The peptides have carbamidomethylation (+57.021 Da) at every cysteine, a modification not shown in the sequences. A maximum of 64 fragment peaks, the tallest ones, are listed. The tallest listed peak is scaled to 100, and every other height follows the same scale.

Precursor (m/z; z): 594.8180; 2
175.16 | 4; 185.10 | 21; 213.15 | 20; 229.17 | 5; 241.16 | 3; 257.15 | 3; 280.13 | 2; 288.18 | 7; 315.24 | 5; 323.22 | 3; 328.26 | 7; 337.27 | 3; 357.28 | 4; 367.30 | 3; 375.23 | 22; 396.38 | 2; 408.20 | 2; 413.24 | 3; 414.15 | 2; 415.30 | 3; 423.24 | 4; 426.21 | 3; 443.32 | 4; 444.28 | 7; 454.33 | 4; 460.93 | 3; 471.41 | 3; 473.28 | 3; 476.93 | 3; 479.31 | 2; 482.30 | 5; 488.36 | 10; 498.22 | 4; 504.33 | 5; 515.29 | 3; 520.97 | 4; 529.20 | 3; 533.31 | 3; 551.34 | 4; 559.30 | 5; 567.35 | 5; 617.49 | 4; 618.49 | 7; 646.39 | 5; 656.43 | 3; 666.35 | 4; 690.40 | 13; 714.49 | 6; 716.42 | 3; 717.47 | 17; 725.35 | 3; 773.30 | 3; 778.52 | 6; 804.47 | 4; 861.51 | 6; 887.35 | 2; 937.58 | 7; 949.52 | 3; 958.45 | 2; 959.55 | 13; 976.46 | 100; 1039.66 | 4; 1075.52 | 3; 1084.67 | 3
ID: IVDGNDSLSLR
Estimated probability: 0.99
PTMs: none; Elemental formula: C49H85N15O19; Monoisotopic mass: 1187.6146 Da; Explained intensity: 56%; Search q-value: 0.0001; Taxon: Leishmania donovani
Annotation: y1 175.16 | a2 185.10 | b2 213.15 | y2 288.18 | b3 328.26 | b4-H2O 367.30 | y3 375.23 | b5-NH3 482.30 | y4 488.36 | y6 690.40 | y7 804.47 | y8 861.51 | y9-H2O 958.45 | y9-NH3 959.55 | y9 976.46 | y10 1075.52

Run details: Sample organism: Leishmania donovani. The sample: strain: HU3; material: promastigote cells; time: mid-logarithmic growth phase; medium: RPMI with 10% fetal bovine serum and hemin. The proteins had been digested by trypsin. The mass spectrometer used for acquisition was LTQ Orbitrap Velos. The fragment scans are low resolution (about ±0.5 m/z).